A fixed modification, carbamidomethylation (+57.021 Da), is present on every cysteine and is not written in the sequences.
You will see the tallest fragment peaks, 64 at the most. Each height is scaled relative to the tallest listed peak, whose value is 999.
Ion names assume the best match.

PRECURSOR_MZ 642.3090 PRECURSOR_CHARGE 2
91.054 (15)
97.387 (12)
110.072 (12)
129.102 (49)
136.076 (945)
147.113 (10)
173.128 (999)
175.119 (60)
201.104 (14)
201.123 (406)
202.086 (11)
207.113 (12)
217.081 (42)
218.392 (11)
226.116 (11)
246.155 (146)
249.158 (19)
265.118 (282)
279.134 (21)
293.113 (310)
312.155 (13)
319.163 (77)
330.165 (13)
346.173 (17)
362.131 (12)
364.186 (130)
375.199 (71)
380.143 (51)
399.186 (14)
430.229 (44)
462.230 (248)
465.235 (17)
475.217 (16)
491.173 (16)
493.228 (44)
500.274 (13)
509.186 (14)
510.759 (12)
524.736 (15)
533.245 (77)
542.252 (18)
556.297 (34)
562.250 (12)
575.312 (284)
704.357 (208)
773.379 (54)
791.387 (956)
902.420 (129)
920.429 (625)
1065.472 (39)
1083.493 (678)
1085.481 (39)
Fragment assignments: 175.119 is y1 +R; 246.155 is y2 +A; 375.199 is y3 +E; 462.230 is y4 +S; 575.312 is y5 +L; 704.357 is y6 +E; 791.387 is y7 +S; 920.429 is y8 +E; 1083.493 is y9 +Y; 542.252 is y9++; 201.123 is b2 +SL; 364.186 is b3 +Y; 493.228 is b4 +E; 773.379 is y7-H2O; 902.420 is y8-H2O; 533.245 is y9-H2O++; 346.173 is b3-H2O; 475.217 is b4-H2O; 562.250 is b5-H2O; 173.128 is a2; 465.235 is a4; 217.081 is internal-ES; 265.118 is internal-YE-CO; 293.113 is internal-YE; 312.155 is internal-SEL-H2O; 330.165 is internal-SEL; 380.143 is internal-YES; 509.186 is internal-YESE; 136.076 is imm. Y
Ranking:
1. SLYESELSEAR (prob. 0.99)
PTMs: none; Calculated monoisotopic mass: 1282.6041 Da; Precursor mass error: -0.5 ppm; Intensity explained: 93%; Backbone bonds with an ion: 9 of 10; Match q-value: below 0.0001; Protein's organism: Nezara viridula; Stretches of unproven order: S1-L2

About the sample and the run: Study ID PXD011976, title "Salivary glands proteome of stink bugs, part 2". The sample was prepared from Nezara viridula. Experimental condition: material: salivary glands; sex and stage: mature female; extract: soluble protein extract, trypsin digest. Digestion enzyme: trypsin. The peptides were measured on Q Exactive Plus.